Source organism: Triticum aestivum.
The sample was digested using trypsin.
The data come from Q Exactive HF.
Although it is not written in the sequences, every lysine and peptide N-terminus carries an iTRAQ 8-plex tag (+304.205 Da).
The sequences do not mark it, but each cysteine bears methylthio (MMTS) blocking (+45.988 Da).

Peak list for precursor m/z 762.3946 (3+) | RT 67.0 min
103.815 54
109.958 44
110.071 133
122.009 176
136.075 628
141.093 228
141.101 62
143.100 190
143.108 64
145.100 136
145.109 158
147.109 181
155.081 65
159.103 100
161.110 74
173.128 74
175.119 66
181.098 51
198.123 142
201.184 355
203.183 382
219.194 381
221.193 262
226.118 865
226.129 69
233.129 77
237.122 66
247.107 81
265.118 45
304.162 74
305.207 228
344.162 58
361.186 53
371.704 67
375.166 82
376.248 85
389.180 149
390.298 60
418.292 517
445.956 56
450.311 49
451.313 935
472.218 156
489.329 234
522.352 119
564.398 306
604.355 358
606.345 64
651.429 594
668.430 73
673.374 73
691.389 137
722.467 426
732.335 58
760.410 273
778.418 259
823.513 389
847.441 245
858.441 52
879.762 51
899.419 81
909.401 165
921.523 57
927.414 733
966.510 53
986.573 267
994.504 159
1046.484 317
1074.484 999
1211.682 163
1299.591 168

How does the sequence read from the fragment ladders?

The precursor ion (m/z 762.3946, charge 3+) has a neutral mass of 2284.162 Da.

y series read C-terminus first; origin at water plus a proton (19.018):
y1 451.313: +432.295 = K(+304.21)
y2 564.398: +113.085 = L/I
y3 651.429: +87.031 = S
y4 722.467: +71.038 = A
y5 823.513: +101.046 = T
y6 986.573: +163.060 = Y
y8 1211.682: +225.109 = possibly P + Q
Last y ion to whole peptide (MH+): 1073.49 = a gap (residues unknown)

b series, N-terminal residue first, counted from a proton (1.007):
b1 418.292: +417.285 = L/I with the terminal +304.21
b2 489.329: +71.037 = A
b3 604.355: +115.026 = D
b4 691.389: +87.034 = S
b5 778.418: +87.029 = S
b6 927.414: +148.996 = C(+45.99)
b7 1074.484: +147.070 = F
b9 1299.591: +225.107 = possibly P + Q

The steps fix LADSSCF[225.107 Da]YTASLK, where a mass stands for residues that they leave open. I and L are not distinguished.

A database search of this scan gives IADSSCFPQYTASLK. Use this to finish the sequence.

Gap 225.107 -> PQ (225.111)
Total: 2284.169 Da calculated, 2284.162 Da from the precursor.

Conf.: 99%
Marked peaks:
136.08: imm(Y)
198.12: internal PQ-CO
226.12: internal PQ
237.12: internal YT-CO
247.11: internal YT-H2O
265.12: internal YT
305.21: whole tag
389.18: internal PQY
390.30: a1+
418.29: b1+
451.31: y1+
489.33: b2+
564.40: y2+
604.36: b3+
606.35: y8++
651.43: y3+
673.37: b4-H2O+
691.39: b4+
722.47: y4+
760.41: b5-H2O+
778.42: b5+
823.51: y5+
899.42: a6+
909.40: b6-H2O+
927.41: b6+
986.57: y6+
1046.48: a7+
1074.48: b7+
1211.68: y8+
1299.59: b9+